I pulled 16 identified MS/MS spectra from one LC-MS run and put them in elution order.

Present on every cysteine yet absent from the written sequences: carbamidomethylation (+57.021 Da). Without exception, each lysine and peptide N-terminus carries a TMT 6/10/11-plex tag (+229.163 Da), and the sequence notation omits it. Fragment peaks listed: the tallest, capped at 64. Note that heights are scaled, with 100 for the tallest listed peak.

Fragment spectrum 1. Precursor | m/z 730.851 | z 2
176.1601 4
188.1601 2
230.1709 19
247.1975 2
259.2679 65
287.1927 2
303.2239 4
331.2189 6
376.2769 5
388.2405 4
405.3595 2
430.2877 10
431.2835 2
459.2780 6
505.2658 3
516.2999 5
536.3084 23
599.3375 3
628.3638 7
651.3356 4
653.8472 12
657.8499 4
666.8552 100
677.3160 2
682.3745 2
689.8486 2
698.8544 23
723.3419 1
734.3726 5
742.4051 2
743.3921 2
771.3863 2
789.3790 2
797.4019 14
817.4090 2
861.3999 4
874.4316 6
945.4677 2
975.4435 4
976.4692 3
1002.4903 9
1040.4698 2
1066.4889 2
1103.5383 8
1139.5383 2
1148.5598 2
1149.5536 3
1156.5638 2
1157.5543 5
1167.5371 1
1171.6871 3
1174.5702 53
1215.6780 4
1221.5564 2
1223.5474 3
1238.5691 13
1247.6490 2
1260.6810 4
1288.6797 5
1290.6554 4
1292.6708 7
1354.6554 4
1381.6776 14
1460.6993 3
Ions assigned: 376.28 y1, 536.31 y2, 651.34 y3, 331.22 b1, 388.24 b2, 459.28 b3, 516.30 b4, 734.37 y4-CH4SO, 1066.49 y8-CH4SO, 599.34 b5-CH4SO, 861.40 b7-CH4SO, 303.22 a1, 431.28 a3, 698.85 parent-CH4SO^2, 1460.70 parent, 230.17 intact tag
Shortlist:
- TGAGM(+15.99)M(+15.99)DCK	0.90
Bond coverage: 7 of 8 | Taxon: Bacillus subtilis

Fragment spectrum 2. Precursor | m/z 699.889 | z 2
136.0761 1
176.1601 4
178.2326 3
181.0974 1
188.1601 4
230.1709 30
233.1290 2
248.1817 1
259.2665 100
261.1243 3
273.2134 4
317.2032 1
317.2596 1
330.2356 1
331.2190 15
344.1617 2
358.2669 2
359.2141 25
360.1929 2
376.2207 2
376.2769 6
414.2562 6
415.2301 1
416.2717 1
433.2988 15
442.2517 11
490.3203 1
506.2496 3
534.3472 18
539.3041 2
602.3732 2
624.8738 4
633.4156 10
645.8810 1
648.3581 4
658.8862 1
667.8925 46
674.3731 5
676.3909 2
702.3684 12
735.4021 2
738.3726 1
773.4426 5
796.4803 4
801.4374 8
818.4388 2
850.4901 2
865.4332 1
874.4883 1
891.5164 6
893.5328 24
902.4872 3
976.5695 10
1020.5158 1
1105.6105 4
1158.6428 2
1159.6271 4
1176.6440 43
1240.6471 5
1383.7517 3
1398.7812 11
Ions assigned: 376.28 y1, 433.30 y2, 534.35 y3, 633.42 y4, 796.48 y5, 893.53 y6, 359.21 b1, 506.25 b2, 865.43 b5, 358.27 y1-H2O, 416.27 y2-NH3, 976.57 y7-CH4SO, 442.25 b2-CH4SO, 539.30 b3-CH4SO, 702.37 b4-CH4SO, 801.44 b5-CH4SO, 902.49 b6-CH4SO, 331.22 a1, 667.89 parent-CH4SO^2, 1398.78 parent, 360.19 int. PYV, 136.08 immonium Y, 230.17 intact tag
Shortlist:
- EM(+15.99)PYVTGK	0.99
Bond coverage: 7 of 7 | Taxon: Bacillus subtilis

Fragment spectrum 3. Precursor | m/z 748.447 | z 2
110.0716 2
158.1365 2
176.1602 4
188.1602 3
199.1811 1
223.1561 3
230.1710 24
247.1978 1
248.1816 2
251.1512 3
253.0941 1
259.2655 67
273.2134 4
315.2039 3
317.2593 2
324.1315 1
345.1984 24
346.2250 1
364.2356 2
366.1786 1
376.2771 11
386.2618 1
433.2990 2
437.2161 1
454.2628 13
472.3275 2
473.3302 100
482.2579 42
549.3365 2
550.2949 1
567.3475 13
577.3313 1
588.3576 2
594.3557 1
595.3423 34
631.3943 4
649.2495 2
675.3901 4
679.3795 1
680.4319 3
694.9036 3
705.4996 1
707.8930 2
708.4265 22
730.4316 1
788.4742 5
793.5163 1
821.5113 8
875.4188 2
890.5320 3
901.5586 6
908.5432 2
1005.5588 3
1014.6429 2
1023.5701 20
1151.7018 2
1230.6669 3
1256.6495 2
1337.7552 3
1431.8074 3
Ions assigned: 376.28 y1, 473.33 y2, 588.36 y3, 675.39 y4, 788.47 y5, 901.56 y6, 1014.64 y7, 1151.70 y8, 345.20 b1, 482.26 b2, 595.34 b3, 708.43 b4, 821.51 b5, 908.54 b6, 1023.57 b7, 577.33 b3-H2O, 890.53 b6-H2O, 1005.56 b7-H2O, 454.26 a2, 567.35 a3, 680.43 a4, 793.52 a5, 223.16 int. HI-CO, 251.15 int. HI, 364.24 int. HII, 110.07 immonium H, 230.17 intact tag
Shortlist:
- DHIIISDPK	0.99
Bond coverage: 8 of 8 | Taxon: Bacillus subtilis

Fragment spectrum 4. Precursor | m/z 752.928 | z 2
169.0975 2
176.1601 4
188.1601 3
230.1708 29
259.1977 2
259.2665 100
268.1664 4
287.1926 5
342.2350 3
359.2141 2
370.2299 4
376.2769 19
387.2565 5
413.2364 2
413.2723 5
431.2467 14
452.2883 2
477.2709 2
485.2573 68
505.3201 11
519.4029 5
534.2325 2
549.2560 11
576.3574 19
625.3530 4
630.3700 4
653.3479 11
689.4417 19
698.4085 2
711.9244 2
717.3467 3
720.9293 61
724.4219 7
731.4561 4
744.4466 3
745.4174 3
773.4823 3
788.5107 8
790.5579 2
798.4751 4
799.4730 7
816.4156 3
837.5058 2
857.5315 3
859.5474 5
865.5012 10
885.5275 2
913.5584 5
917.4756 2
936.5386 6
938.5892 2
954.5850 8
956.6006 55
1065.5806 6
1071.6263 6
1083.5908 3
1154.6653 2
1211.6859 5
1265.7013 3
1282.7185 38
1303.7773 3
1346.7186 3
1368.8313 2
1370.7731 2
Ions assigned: 376.28 y1, 505.32 y2, 576.36 y3, 689.44 y4, 788.51 y5, 859.55 y6, 956.60 y7, 1071.63 y8, 287.19 b1, 549.26 b3, 717.35 b5, 816.42 b6, 938.59 y7-H2O, 1154.67 y9-CH4SO, 370.23 b2-CH4SO, 485.26 b3-CH4SO, 653.35 b5-CH4SO, 865.50 b7-CH4SO, 936.54 b8-CH4SO, 1065.58 b9-CH4SO, 259.20 a1, 720.93 parent-CH4SO^2, 268.17 int. PAV, 452.29 int. PAVLA, 230.17 intact tag
Shortlist:
- GM(+15.99)DPAVLAEK	0.99
Bond coverage: 9 of 9 | Taxon: Bacillus subtilis

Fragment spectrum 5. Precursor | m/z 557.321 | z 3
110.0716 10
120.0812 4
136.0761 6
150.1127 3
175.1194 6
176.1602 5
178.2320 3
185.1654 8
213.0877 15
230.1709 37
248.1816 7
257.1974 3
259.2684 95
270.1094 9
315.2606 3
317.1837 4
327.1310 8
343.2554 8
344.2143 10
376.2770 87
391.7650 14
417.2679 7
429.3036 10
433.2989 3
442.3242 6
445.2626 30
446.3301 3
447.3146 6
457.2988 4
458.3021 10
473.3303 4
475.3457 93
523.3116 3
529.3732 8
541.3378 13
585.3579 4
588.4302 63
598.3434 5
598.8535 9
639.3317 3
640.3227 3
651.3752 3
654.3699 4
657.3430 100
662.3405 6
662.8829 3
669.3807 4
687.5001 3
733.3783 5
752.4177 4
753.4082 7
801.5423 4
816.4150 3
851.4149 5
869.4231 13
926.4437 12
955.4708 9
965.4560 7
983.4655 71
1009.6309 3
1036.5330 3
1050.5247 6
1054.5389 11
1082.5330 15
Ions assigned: 376.28 y1, 475.35 y2, 588.43 y3, 687.50 y4, 801.54 y6, 344.21 b1, 445.26 b2, 657.34 b4, 869.42 b6, 926.44 b7, 983.47 b8, 1082.53 b9, 639.33 b4-H2O, 640.32 b4-NH3, 851.41 b6-H2O, 965.46 b8-H2O, 417.27 a2, 955.47 a8, 1054.54 a9, 213.09 int. PD, 270.11 int. PDG, 327.13 int. PDGG, 230.17 intact tag
Shortlist:
- NTPDPDGGVIVK	0.99
Bond coverage: 9 of 11 | Taxon: Bacillus subtilis

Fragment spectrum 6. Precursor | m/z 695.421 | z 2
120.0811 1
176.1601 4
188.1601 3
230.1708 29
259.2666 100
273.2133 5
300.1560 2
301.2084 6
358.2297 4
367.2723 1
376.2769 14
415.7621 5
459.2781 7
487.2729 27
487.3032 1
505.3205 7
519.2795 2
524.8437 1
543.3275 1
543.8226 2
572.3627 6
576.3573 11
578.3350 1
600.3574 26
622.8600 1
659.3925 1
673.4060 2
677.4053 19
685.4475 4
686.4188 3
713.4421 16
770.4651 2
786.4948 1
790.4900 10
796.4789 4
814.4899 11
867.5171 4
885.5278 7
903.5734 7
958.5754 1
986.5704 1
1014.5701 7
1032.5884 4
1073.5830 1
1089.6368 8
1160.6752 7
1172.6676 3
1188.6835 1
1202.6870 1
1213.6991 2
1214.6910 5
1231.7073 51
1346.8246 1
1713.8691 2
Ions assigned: 376.28 y1, 505.32 y2, 576.36 y3, 677.41 y4, 790.49 y5, 903.57 y6, 1089.64 y8, 301.21 b1, 358.23 b2, 487.27 b3, 600.36 b4, 713.44 b5, 814.49 b6, 885.53 b7, 1014.57 b8, 659.39 y4-H2O, 796.48 b6-H2O, 867.52 b7-H2O, 273.21 a1, 459.28 a3, 572.36 a4, 685.45 a5, 786.49 a6, 986.57 a8, 686.42 parent-H2O^2, 300.16 int. GEL, 230.17 intact tag
Shortlist:
- AGELITAEK	0.99
Bond coverage: 8 of 8 | Taxon: Bacillus subtilis

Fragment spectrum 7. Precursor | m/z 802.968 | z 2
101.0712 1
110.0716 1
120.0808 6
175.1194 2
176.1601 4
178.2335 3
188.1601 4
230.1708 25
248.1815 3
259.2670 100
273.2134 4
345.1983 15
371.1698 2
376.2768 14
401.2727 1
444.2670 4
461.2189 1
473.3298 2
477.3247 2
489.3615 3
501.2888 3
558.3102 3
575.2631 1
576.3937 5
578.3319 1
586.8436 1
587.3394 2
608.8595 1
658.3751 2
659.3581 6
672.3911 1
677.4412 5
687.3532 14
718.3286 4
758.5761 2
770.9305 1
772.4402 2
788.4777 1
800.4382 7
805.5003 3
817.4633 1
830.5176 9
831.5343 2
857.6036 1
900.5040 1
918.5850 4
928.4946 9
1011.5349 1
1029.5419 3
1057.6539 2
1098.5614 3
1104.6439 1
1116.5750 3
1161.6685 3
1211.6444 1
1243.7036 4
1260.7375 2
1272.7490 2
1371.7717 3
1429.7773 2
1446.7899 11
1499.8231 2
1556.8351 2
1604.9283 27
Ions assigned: 376.28 y1, 489.36 y2, 576.39 y3, 677.44 y4, 805.50 y5, 918.59 y6, 1104.64 y8, 1161.67 y9, 1260.74 y10, 345.20 b1, 444.27 b2, 501.29 b3, 558.31 b4, 687.35 b5, 800.44 b6, 928.49 b7, 1029.54 b8, 1116.58 b9, 788.48 y5-NH3, 1243.70 y10-NH3, 1011.53 b8-H2O, 1098.56 b9-H2O, 1211.64 b10-H2O, 659.36 a5, 772.44 a6, 900.50 a7, 1604.93 parent, 101.07 immonium Q, 230.17 intact tag
Shortlist:
- DVGGELQTSIK	0.99
Bond coverage: 10 of 10 | Taxon: Bacillus subtilis

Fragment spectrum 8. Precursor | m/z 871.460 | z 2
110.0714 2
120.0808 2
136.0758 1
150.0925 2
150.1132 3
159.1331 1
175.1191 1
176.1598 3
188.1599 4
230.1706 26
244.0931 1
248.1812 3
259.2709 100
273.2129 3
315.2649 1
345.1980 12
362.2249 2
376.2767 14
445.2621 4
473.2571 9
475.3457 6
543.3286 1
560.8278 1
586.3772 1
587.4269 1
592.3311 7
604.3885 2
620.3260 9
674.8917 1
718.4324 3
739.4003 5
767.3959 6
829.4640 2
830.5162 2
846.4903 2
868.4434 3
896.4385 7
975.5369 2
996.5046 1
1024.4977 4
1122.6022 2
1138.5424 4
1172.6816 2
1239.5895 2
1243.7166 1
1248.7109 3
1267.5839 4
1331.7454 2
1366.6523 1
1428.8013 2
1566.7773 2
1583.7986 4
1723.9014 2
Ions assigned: 376.28 y1, 475.35 y2, 604.39 y3, 718.43 y4, 846.49 y5, 975.54 y6, 1122.60 y7, 345.20 b1, 473.26 b2, 620.33 b3, 767.40 b4, 896.44 b5, 1024.50 b6, 1138.54 b7, 1267.58 b8, 1366.65 b9, 586.38 y3-H2O, 829.46 y5-NH3, 445.26 a2, 592.33 a3, 739.40 a4, 868.44 a5, 996.50 a6, 1239.59 a8, 120.08 immonium F, 230.17 intact tag
Shortlist:
- DQFFEQNEVK	0.99
Bond coverage: 9 of 9 | Taxon: Bacillus subtilis

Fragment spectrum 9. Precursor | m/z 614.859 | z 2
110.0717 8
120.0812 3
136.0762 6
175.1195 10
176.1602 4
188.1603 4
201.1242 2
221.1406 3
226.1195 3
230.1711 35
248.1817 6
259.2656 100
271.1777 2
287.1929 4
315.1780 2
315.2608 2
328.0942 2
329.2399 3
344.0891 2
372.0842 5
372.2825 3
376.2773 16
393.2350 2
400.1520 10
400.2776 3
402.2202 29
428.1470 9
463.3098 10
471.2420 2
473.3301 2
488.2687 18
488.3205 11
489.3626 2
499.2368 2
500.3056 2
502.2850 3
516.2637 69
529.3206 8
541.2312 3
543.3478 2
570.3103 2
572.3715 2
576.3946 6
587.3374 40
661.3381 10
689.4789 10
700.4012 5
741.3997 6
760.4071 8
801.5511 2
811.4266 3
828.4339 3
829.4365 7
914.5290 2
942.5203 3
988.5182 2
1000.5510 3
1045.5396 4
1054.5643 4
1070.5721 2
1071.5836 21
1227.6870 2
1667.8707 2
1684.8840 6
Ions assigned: 175.12 y1, 488.32 y4, 700.40 y6, 829.44 y7, 942.52 y8, 287.19 b1, 400.28 b2, 529.32 b3, 741.40 b5, 828.43 b6, 271.18 y2-NH3, 811.43 y7-H2O, 372.28 a2, 230.17 intact tag
Shortlist:
- GIEPDSLLR	0.90
Bond coverage: 6 of 8 | Taxon: Bacillus subtilis

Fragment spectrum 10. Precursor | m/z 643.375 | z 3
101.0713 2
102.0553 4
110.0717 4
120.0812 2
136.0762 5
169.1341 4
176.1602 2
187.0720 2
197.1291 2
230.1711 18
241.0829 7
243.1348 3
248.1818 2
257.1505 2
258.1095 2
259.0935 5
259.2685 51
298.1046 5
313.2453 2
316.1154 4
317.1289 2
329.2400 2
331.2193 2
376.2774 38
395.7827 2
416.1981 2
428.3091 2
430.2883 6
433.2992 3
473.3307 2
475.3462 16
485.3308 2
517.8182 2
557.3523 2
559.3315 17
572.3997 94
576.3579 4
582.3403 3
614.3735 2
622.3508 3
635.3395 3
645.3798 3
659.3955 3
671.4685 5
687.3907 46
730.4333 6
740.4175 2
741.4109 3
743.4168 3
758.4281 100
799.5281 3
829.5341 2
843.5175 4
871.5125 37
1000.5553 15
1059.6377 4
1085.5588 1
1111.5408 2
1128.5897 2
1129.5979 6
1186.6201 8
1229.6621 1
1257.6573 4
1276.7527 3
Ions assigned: 376.28 y1, 475.35 y2, 572.40 y3, 671.47 y4, 799.53 y6, 331.22 b1, 430.29 b2, 559.33 b3, 687.39 b4, 758.43 b5, 871.51 b6, 1000.56 b7, 1129.60 b8, 1186.62 b9, 1257.66 b10, 740.42 b5-H2O, 659.40 a4, 730.43 a5, 843.52 a6, 1229.66 a10, 169.13 int. VP-CO, 187.07 int. EG, 197.13 int. VP, 241.08 int. EE-H2O, 243.13 int. IE, 258.11 int. EQ, 259.09 int. EE, 298.10 int. EEG-H2O, 316.12 int. EEG, 101.07 immonium Q, 102.06 immonium E, 230.17 intact tag
Shortlist:
- TVEQAIEEGAVPVK	0.99
Bond coverage: 13 of 13 | Taxon: Bacillus subtilis

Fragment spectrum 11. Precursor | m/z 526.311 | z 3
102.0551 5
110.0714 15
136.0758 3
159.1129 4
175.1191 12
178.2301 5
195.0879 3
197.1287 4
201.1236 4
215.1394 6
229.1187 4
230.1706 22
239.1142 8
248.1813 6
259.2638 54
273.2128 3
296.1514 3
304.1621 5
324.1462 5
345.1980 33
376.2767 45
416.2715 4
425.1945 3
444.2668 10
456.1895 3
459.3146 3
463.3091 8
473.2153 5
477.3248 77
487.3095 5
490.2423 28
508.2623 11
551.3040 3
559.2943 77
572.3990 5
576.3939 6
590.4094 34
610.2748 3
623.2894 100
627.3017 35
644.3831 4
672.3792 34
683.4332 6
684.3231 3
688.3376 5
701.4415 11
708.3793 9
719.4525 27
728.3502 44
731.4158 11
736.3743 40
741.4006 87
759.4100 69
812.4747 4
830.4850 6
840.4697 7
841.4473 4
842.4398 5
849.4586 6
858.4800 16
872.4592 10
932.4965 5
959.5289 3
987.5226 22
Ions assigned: 376.28 y1, 477.32 y2, 590.41 y3, 719.45 y4, 345.20 b1, 444.27 b2, 559.29 b3, 672.38 b4, 759.41 b5, 858.48 b6, 987.52 b7, 459.31 y2-H2O, 572.40 y3-H2O, 701.44 y4-H2O, 741.40 b5-H2O, 840.47 b6-H2O, 416.27 a2, 644.38 a4, 731.42 a5, 830.49 a6, 959.53 a7, 197.13 int. LT-H2O, 201.12 int. LS, 215.14 int. LT, 229.12 int. DL, 102.06 immonium E, 230.17 intact tag
Shortlist:
- DVDLSVELTK	0.99
Bond coverage: 9 of 9 | Taxon: Bacillus subtilis

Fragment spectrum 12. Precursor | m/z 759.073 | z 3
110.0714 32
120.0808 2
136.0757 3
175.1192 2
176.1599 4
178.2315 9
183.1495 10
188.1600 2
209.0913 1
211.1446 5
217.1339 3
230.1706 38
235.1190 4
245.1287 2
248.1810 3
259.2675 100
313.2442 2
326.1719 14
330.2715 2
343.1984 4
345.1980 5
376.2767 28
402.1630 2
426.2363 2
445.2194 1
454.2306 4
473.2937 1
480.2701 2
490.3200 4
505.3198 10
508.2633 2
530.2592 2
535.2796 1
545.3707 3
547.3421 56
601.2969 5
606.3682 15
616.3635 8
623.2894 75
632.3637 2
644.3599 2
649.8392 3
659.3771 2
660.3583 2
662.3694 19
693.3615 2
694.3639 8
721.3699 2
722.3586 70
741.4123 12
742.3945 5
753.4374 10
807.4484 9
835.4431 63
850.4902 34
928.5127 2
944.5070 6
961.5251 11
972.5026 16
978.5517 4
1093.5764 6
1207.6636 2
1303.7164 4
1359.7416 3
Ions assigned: 376.28 y1, 505.32 y2, 606.37 y3, 753.44 y4, 850.49 y5, 978.55 y6, 1093.58 y7, 1303.72 y9, 345.20 b1, 508.26 b2, 623.29 b3, 722.36 b4, 835.44 b5, 972.50 b6, 535.28 b7^2, 961.53 y6-NH3, 480.27 a2, 694.36 a4, 807.45 a5, 944.51 a6, 183.15 int. PL-CO, 211.14 int. PL, 217.13 int. PF-CO, 235.12 int. HP, 245.13 int. PF, 326.17 int. PLD, 454.23 int. PLDQ, 110.07 immonium H, 120.08 immonium F, 136.08 immonium Y, 230.17 intact tag
Shortlist:
- DYDVIHPLDQPFTEK	0.99
Bond coverage: 14 of 14 | Taxon: Bacillus subtilis

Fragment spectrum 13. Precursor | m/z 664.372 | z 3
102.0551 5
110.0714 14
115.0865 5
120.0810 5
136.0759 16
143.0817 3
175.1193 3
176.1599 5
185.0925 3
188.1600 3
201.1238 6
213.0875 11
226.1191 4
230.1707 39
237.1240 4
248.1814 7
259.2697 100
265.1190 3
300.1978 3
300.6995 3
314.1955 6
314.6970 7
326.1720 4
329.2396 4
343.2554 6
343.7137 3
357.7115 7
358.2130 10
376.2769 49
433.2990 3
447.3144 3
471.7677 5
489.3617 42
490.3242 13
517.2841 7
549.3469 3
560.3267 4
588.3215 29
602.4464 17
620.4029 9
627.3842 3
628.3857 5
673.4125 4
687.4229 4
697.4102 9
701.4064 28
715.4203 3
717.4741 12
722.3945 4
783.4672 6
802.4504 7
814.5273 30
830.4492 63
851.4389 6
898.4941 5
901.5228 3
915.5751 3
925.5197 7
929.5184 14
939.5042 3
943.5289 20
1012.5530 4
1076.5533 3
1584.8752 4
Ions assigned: 376.28 y1, 489.36 y2, 602.45 y3, 717.47 y4, 814.53 y5, 915.58 y6, 517.28 b3, 588.32 b4, 701.41 b5, 830.45 b6, 929.52 b7, 1076.55 b8, 1012.55 b8-CH4SO, 560.33 a4, 673.41 a5, 802.45 a6, 901.52 a7, 185.09 int. PD-CO, 213.09 int. PD, 326.17 int. PDI, 102.06 immonium E, 230.17 intact tag
Shortlist:
- EGTALEVM(+15.99)TPDILK	0.90
Bond coverage: 11 of 13 | Taxon: Bacillus subtilis

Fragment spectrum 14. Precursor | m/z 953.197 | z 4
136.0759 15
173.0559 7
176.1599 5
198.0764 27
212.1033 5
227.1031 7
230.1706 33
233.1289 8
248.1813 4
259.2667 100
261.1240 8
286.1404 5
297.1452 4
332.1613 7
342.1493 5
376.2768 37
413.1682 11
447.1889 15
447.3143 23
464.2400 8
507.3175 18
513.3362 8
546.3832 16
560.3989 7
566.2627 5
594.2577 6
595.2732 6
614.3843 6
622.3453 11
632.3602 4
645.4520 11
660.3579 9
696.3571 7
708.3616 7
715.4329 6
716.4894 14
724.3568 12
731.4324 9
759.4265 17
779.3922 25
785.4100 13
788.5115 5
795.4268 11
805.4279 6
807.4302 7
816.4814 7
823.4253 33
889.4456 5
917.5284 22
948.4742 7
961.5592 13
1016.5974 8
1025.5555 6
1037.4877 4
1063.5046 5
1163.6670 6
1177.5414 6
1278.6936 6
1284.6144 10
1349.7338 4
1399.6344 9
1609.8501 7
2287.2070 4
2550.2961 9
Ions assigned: 376.28 y1, 507.32 y2, 622.35 y3, 785.41 y4, 948.47 y5, 1063.50 y6, 1177.54 y7, 464.24 b2, 724.36 b4, 823.43 b5, 660.36 b4-CH4SO, 759.43 b5-CH4SO, 696.36 a4, 795.43 a5, 286.14 int. ADV, 342.15 int. PPM(+15.99), 413.17 int. PEAD, 136.08 immonium Y, 230.17 intact tag
Shortlist:
- SM(+15.99)PYVPPM(+15.99)PNLQENVYPEADVNDYYDMK	0.90
Bond coverage: 10 of 27 | Taxon: Bacillus subtilis

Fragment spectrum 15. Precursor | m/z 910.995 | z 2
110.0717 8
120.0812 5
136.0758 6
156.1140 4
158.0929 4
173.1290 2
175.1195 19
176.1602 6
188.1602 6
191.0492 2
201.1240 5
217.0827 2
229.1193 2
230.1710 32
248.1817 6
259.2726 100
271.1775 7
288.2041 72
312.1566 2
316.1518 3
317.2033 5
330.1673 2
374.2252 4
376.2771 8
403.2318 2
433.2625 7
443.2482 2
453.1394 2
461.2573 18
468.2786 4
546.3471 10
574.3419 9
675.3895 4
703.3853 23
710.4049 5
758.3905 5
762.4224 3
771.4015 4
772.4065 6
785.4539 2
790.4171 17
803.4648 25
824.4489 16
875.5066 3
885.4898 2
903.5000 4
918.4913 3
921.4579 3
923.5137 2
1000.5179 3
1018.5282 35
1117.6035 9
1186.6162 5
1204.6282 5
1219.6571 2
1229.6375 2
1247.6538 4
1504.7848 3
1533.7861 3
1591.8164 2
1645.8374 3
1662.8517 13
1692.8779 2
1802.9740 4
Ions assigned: 175.12 y1, 288.20 y2, 403.23 y3, 803.46 y7, 918.49 y8, 1247.65 y11, 1504.78 y14, 317.20 b1, 374.23 b2, 461.26 b3, 574.34 b4, 703.39 b5, 790.42 b6, 903.50 b7, 1018.53 b8, 1117.60 b9, 1204.63 b10, 1533.79 b13, 158.09 y1-NH3, 271.18 y2-NH3, 785.45 y7-H2O, 1229.64 y11-H2O, 443.25 b3-H2O, 772.41 b6-H2O, 885.49 b7-H2O, 1000.52 b8-H2O, 1186.62 b10-H2O, 433.26 a3, 546.35 a4, 675.39 a5, 762.42 a6, 875.51 a7, 173.13 int. SI-CO, 201.12 int. SI, 217.08 int. ES, 229.12 int. ID, 312.16 int. SIE-H2O, 316.15 int. SID, 330.17 int. SIE, 230.17 intact tag
Shortlist:
- SGSIESIDVSLTDLR	0.99
Bond coverage: 13 of 14 | Taxon: Bacillus subtilis

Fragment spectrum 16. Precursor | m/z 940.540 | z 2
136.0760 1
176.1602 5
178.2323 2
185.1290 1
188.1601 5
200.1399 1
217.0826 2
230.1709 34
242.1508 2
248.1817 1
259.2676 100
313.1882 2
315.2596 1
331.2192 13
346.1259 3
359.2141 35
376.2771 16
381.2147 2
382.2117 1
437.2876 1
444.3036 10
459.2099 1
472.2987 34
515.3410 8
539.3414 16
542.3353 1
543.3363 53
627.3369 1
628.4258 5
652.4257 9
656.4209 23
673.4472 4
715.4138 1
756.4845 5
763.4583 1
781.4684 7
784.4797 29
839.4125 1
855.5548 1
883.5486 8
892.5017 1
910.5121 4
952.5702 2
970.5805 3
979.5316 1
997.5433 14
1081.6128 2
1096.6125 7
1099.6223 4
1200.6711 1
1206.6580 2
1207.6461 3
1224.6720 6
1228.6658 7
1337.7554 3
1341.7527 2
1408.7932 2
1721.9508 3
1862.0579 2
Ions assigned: 376.28 y1, 539.34 y2, 652.43 y3, 781.47 y4, 910.51 y5, 997.54 y6, 1096.61 y7, 1224.67 y8, 1337.76 y9, 1408.79 y10, 359.21 b1, 472.30 b2, 543.34 b3, 656.42 b4, 784.48 b5, 883.55 b6, 970.58 b7, 1099.62 b8, 1228.67 b9, 1341.75 b10, 763.46 y4-H2O, 892.50 y5-H2O, 979.53 y6-H2O, 1206.66 y8-H2O, 1207.65 y8-NH3, 952.57 b7-H2O, 1081.61 b8-H2O, 331.22 a1, 444.30 a2, 515.34 a3, 628.43 a4, 756.48 a5, 855.55 a6, 1200.67 a9, 185.13 int. LA, 217.08 int. SE, 242.15 int. IQ, 313.19 int. AIQ, 346.13 int. SEE, 459.21 int. SEEL, 136.08 immonium Y, 230.17 intact tag
Shortlist:
- ELAIQVSEELYK	0.99
Bond coverage: 11 of 11 | Taxon: Bacillus subtilis

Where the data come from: Taxonomy: Bacillus subtilis PY79. Conditions of this sample: strain: PY79; material: mature spores; extract: high pH reversed-phase peptide fraction; fraction: 3. Peptides were produced with trypsin as the protease. Instrument = Orbitrap Fusion.